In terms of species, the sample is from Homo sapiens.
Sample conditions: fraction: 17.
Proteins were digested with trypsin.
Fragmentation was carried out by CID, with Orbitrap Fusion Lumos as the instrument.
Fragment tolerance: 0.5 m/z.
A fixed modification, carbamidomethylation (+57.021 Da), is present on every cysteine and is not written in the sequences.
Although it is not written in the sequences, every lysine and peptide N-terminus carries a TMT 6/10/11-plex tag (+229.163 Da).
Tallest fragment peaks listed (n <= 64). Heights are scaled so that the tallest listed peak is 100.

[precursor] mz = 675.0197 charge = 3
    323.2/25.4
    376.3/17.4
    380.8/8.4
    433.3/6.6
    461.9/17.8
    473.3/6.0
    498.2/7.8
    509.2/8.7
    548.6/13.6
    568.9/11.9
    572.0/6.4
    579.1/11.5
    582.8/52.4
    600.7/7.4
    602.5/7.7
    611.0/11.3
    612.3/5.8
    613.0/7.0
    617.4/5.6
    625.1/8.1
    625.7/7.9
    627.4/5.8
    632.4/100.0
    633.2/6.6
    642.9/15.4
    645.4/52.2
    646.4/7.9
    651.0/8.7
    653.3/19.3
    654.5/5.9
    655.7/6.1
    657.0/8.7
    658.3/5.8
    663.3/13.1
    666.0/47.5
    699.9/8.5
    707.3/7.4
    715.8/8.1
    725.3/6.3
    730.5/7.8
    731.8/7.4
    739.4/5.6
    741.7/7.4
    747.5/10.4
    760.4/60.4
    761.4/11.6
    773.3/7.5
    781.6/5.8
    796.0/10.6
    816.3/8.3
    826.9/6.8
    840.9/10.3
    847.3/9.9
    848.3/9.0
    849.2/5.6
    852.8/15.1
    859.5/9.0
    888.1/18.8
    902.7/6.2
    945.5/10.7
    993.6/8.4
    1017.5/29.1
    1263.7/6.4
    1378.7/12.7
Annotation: 323.2 is y4++ | 376.3 is y1 | 380.8 is y5++ | 433.3 is y2 | 509.2 is b7++ | 582.8 is b8++ | 625.7 is y9++ | 627.4 is y4-H2O | 632.4 is b9++ | 645.4 is y4 | 760.4 is y5 | 761.4 is y5 isotope | 773.3 is b5 | 796.0 is b12++ | 859.5 is y6 | 1017.5 is b7 | 1263.7 is b9 | 1378.7 is b10
Proposed peptide: AMIEVEDFVDPN[Deamidated]GK
Est. probability: 98%
Other candidates: none found
Modifications: deamidation on N12
Monoisotopic mass: 2022.0385 Da
Cleavages seen: 7 of 13
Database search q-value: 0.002
Neutral mass: 2022.037 Da